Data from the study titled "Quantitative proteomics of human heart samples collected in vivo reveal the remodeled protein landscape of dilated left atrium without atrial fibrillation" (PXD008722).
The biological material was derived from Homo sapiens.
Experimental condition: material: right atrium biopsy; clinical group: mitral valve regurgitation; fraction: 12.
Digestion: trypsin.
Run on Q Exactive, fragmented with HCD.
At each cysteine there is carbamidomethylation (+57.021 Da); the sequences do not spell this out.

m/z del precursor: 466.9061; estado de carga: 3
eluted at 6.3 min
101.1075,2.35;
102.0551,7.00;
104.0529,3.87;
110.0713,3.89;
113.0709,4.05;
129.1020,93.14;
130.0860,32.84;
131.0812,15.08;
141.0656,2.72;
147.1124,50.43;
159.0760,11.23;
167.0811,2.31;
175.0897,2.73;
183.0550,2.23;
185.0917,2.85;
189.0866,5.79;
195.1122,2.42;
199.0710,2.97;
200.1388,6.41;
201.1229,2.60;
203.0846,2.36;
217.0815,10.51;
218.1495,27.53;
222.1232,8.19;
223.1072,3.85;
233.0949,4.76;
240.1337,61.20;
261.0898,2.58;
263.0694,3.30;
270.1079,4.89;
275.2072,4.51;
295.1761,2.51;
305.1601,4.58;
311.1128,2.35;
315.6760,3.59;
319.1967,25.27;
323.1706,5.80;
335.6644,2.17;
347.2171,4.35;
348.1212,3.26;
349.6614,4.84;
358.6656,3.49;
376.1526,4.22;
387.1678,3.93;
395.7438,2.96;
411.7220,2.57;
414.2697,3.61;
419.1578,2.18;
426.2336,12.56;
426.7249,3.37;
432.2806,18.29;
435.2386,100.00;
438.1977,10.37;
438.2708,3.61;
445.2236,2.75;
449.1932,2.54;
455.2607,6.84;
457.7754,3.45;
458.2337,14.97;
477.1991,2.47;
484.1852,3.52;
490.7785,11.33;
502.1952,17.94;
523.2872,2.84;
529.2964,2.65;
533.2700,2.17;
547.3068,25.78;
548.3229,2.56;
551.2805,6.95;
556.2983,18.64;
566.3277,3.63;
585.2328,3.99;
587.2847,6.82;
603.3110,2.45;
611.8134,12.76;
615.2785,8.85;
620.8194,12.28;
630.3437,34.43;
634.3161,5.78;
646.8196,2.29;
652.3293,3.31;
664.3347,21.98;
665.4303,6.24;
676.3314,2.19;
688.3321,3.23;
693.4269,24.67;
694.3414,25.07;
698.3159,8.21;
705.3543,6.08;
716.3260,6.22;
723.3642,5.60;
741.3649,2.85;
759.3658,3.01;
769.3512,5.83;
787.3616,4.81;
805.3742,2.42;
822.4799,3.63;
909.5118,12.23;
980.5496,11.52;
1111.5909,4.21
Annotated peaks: y1 +K (147.1124); y2 +K (275.2072); y3 +Y (438.2708); y4 +Q (566.3277); y6 +QK (822.4799); y7 +S (909.5118); y7 2+ (455.2607); y8 +A (980.5496); y8 2+ (490.7785); y9 +M (1111.5909); y9 2+ (556.2983); y10 2+ +E (620.8194); y11 2+ +S (664.3347); b2 +AS (159.0760); b4 +EM (419.1578); y1-H2O (129.1020); y1-NH3 (130.0860); y10-H2O 2+ (611.8134); b2-H2O (141.0656); b3-H2O (270.1079); a2 (131.0812); SEM internal (348.1212); immonium K (101.1075); immonium E (102.0551); immonium M (104.0529)
Matches: {"ASEMASQKQYKK": "99%"}
Mods: none
Error: -0.6 ppm
Share of listed intensity explained: 35%
Bond coverage: 10 of 11
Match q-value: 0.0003
From protein: Nebulette (NEBL, O76041)
Species: Homo sapiens
Precursor neutral mass: 1397.696 Da